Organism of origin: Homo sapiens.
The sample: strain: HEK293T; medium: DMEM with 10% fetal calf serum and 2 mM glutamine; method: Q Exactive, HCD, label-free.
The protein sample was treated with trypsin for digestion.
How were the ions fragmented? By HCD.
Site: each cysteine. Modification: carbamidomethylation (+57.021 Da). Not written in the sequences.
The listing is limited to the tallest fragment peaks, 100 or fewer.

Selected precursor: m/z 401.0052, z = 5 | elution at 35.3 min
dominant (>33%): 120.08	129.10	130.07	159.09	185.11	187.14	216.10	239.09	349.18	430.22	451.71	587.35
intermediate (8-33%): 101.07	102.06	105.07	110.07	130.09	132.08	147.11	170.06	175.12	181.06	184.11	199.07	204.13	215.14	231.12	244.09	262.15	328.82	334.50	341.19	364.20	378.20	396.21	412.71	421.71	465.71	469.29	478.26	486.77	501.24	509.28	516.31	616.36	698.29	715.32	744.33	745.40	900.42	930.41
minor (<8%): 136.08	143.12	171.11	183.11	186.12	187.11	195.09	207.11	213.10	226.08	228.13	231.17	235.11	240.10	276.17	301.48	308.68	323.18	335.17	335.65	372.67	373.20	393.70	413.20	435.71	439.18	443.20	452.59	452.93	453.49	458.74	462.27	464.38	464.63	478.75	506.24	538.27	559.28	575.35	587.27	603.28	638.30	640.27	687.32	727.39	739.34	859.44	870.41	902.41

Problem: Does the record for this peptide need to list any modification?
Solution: Nope.

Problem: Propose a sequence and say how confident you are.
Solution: SQQERDWVLNEFKHGK
Certainty: very strong, 99%

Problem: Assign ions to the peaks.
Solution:
immonium Q: 101.07
immonium E: 102.06
immonium H: 110.07
immonium F: 120.08
y1-H2O: 129.10
y1-NH3: 130.09
y1: 147.11
immonium W: 159.09
y2-H2O: 186.12
y2-NH3: 187.11
b2-NH3: 199.07
y2: 204.13
b2: 216.10
y5++: 308.68
y3-H2O: 323.18
y3: 341.19
y6-H2O++: 364.20
b6++: 372.67
y6++: 373.20
y7-NH3++: 421.71
y7++: 430.22
b7++: 465.71
y4: 469.29
y8-NH3++: 478.26
y8++: 486.77
y5: 616.36
y6-H2O: 727.39
b6: 744.33
y6: 745.40
y7: 859.44
a7: 902.41
b7: 930.41